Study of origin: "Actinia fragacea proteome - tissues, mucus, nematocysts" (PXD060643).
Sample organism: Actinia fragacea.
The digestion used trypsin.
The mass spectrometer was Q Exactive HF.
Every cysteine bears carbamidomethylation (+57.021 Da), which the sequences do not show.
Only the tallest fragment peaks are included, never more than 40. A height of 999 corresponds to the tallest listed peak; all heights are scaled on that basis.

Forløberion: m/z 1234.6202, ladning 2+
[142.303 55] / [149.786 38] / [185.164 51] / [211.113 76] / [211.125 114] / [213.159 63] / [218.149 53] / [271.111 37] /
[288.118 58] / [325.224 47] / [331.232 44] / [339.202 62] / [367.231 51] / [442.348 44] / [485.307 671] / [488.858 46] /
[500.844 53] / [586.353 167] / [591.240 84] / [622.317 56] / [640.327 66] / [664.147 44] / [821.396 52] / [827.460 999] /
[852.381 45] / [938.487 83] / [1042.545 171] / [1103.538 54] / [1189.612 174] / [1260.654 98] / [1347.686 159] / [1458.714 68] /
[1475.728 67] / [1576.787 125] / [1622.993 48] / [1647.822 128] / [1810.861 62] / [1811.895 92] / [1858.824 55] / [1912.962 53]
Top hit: LVTADGTYATQSAFSQPGSTPGLAK
P(correct): 99%
Modifications: none
Error: +1.1 ppm
Backbone bonds with an ion: 14 of 24
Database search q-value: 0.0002
Protein match: Coatomer subunit beta (LOC116298079, A0A6P8IBR2)
Location: 518-542
Residues the ladder does not order: L1-V2, T3-T7, S15-Q16, P17-S19, P21-G22, A24-K25
Peak annotations:
m/z 185.164: a2+
m/z 213.159: b2+
m/z 218.149: y2+
m/z 288.118: internal-TAD
m/z 331.232: y3+
m/z 339.202: internal-PGLA
m/z 367.231: b4-H2O+
m/z 485.307: y5+
m/z 586.353: y6+
m/z 622.317: y13-NH3++
m/z 640.327: b7-H2O+
m/z 821.396: b8+
m/z 827.460: y9+
m/z 938.487: y10-NH3+
m/z 1042.545: y11+
m/z 1103.538: b11-H2O+
m/z 1189.612: y12+
m/z 1260.654: y13+
m/z 1347.686: y14+
m/z 1458.714: y15-NH3+
m/z 1475.728: y15+
m/z 1576.787: y16+
m/z 1647.822: y17+
m/z 1810.861: y18+